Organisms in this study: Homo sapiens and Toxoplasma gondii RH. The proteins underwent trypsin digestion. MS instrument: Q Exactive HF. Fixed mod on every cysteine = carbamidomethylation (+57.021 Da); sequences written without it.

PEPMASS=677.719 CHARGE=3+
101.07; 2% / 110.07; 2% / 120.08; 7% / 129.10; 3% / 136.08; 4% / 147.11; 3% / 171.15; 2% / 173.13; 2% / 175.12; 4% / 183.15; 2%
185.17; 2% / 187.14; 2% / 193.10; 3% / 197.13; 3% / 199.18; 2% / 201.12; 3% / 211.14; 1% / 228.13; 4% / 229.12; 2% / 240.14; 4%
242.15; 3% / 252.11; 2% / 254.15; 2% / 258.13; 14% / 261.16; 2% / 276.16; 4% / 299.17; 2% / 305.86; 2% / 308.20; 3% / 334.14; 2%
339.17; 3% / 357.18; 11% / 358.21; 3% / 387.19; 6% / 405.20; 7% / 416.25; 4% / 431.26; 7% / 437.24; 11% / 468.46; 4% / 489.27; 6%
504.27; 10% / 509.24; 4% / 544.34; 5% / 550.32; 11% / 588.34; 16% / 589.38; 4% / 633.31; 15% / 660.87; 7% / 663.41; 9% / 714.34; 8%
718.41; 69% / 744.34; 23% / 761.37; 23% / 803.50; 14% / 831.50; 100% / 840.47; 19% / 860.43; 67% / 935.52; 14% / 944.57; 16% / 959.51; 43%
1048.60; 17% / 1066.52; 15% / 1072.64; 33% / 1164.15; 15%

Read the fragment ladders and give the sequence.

The precursor sits at m/z 677.719 with charge 3+, so the neutral mass is 2030.135 Da.

y series from the C-terminal end, starting value H2O + H+ (19.018):
y1 147.11: +128.09 = K
y2 276.16: +129.05 = E
y3 405.20: +129.04 = E
y4 504.27: +99.07 = V
y5 633.31: +129.04 = E
y6 761.37: +128.06 = Q
y7 860.43: +99.06 = V
y8 959.51: +99.08 = V
Delta mass, final y ion to intact peptide (MH+): 1071.63 = an unassigned stretch

b-ion ladder, read starting at the N-terminus, from a single proton (1.007):
b2 211.14: +210.13 = a gap consistent with L/I + P
b(n) 589.38: +378.24 = an unassigned stretch
b(n) 718.41: +129.03 = E
b(n) 831.50: +113.09 = L/I
b(n) 944.57: +113.07 = L/I
b(n) 1072.64: +128.07 = Q

Putting the steps together: <210.13><378.24>ELLQVVQEVEEK. This is not a full sequence. Mass does not tell L from I, so L stands for either.

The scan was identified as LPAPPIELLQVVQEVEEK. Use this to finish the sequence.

The gap of 210.13 is LP, calculated 210.137.
The gap of 378.24 is APPI, calculated 378.227.
Its calculated mass is 2030.130 Da, and the precursor gives 2030.135.

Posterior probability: 99%
Fragment ions: imm(Q) = 101.07, y1-H2O+ = 129.10, y1+ = 147.11, a2+ = 183.15, int. EV-CO = 201.12, b2+ = 211.14, int. QV = 228.13, int. EV = 229.12, int. LQ = 242.15, y2+ = 276.16, int. PPI = 308.20, int. VQE-H2O = 339.17, int. VQE = 357.18, y3-H2O+ = 387.19, y3+ = 405.20, int. PPIE = 437.24, y4+ = 504.27, int. PPIEL = 550.32, b6+ = 589.38, y5+ = 633.31, int. PPIELL = 663.41, b7+ = 718.41, y6-NH3+ = 744.34, y6+ = 761.37, b8+ = 831.50, y7+ = 860.43, b9+ = 944.57, y8+ = 959.51, b10+ = 1072.64